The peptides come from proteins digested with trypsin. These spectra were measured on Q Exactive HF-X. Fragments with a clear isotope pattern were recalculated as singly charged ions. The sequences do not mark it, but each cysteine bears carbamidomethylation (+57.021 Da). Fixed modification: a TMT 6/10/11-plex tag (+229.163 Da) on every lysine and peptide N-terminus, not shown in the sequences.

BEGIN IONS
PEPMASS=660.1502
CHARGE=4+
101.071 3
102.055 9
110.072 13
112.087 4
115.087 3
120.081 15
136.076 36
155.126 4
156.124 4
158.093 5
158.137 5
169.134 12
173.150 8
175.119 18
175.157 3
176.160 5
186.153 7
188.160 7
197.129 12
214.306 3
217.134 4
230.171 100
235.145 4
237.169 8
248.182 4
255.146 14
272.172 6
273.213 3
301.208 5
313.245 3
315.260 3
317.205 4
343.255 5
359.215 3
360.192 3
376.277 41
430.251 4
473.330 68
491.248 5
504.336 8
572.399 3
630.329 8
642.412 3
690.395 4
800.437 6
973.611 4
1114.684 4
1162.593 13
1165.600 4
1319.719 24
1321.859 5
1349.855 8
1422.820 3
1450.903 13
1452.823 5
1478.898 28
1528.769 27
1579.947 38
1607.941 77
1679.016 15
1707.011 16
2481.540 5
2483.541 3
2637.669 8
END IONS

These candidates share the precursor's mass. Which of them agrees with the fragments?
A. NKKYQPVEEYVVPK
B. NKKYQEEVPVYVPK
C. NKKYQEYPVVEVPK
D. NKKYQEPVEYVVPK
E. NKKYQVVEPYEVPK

B.

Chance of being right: 0.99
Fragment matches: 101.071 -> Imm-Q, 102.055 -> Imm-E, 136.076 -> Imm-Y, 230.171 -> tag ion, 237.169 -> y(2)^2, 360.192 -> int. PVY, 376.277 -> y(1), 473.330 -> y(2), 572.399 -> y(3), 1321.859 -> a(5), 1349.855 -> b(5), 1450.903 -> a(6), 1478.898 -> b(6), 1579.947 -> a(7), 1607.941 -> b(7), 1679.016 -> a(8), 1707.011 -> b(8)